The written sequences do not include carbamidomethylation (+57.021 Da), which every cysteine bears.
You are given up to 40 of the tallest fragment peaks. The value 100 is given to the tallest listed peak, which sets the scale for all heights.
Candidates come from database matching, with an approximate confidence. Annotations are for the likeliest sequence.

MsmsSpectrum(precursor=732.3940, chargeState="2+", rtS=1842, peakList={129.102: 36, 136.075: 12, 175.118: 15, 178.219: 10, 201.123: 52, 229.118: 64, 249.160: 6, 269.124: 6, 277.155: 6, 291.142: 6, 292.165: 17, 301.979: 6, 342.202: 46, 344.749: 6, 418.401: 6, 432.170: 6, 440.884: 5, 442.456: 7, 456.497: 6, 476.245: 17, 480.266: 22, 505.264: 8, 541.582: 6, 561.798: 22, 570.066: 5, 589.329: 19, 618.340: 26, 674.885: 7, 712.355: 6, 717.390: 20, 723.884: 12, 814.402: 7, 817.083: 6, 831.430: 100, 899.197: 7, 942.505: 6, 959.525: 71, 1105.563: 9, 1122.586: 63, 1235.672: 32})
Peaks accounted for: y1 at 175.118, y4 at 476.245, y5 at 589.329, y6 at 717.390, y7 at 831.430, y8 at 959.525, y8²⁺ at 480.266, y9 at 1122.586, y9²⁺ at 561.798, y10 at 1235.672, y10²⁺ at 618.340, y11²⁺ at 674.885, b2 at 229.118, b3 at 342.202, b4 at 505.264, y7-NH3 at 814.402, y8-NH3 at 942.505, y9-NH3 at 1105.563, a2 at 201.123, precursor-NH3²⁺ at 723.884, internal-LY-CO at 249.160, internal-LY at 277.155, internal-YK at 292.165, imm. Y at 136.075
Best hit: DILYKNQLTAER
Confidence: 99%
Lower-ranked matches: nothing close
Mods: none; Chemical formula: C64H106N18O21; Intensity explained: 84%; Protein's organism: Flavobacterium johnsoniae; Stretches of unproven order: T9-E11

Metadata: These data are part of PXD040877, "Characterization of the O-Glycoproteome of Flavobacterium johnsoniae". Taxonomy: Flavobacterium johnsoniae UW101. The enzyme used for digestion was trypsin. The data come from Orbitrap Fusion Lumos.